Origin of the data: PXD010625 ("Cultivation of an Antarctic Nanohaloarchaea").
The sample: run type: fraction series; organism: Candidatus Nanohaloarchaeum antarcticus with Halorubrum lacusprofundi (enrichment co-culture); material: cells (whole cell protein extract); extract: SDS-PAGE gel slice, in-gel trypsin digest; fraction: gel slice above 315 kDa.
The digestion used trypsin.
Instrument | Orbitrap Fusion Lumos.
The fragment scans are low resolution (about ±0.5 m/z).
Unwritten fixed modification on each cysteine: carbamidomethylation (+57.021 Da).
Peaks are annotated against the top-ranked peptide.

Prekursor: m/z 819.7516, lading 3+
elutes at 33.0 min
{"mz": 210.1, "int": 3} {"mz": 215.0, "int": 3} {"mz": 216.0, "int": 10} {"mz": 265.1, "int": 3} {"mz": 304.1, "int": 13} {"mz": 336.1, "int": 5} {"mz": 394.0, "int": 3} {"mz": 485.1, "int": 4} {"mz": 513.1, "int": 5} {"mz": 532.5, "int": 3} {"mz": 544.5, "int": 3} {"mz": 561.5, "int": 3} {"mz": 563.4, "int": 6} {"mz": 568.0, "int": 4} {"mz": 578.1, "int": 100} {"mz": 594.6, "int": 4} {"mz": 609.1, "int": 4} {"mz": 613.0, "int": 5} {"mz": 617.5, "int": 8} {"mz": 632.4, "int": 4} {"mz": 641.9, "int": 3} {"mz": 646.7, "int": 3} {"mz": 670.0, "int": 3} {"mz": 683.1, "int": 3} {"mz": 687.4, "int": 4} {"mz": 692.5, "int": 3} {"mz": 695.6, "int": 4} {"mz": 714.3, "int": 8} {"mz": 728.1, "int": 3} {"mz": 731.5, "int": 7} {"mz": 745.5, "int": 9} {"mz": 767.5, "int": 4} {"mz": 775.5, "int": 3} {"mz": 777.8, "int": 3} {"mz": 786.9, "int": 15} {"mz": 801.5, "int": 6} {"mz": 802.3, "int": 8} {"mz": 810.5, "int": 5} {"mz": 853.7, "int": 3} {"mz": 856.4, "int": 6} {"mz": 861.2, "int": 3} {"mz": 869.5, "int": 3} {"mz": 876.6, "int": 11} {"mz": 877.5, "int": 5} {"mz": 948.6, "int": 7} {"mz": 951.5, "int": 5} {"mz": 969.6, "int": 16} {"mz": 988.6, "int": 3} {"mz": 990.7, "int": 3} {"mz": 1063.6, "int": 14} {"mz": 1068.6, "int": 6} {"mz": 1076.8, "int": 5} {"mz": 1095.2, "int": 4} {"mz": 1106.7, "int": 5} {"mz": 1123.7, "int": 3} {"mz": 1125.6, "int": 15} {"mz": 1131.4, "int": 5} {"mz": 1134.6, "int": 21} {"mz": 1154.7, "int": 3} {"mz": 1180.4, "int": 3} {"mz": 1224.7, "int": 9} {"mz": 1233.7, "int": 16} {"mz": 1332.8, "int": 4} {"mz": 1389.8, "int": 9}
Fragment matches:
y9 948.6
y10 1063.6
y11 1134.6
y11++ 568.0
y12 1233.7
y12++ 617.5
y13 1332.8
y14 1389.8
y14++ 695.6
y16++ 801.5
y17+++ 578.1
y23++ 1131.4
y24+++ 786.9
b9 856.4
b10 969.6
b11 1068.6
b12 1125.6
b12++ 563.4
b13 1224.7
b13++ 613.0
b10-H2O 951.5
Plausible peptides:
#1 VPAGTDEGELVGVVADADTVKESAK (prob. 0.99)
PTMs: none | Theoretical neutral mass: 2456.2282 Da | Error: +1.9 ppm | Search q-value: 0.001 | Precursor neutral mass: 2456.233 Da | Stretches of unproven order: A3-G8, A17-K25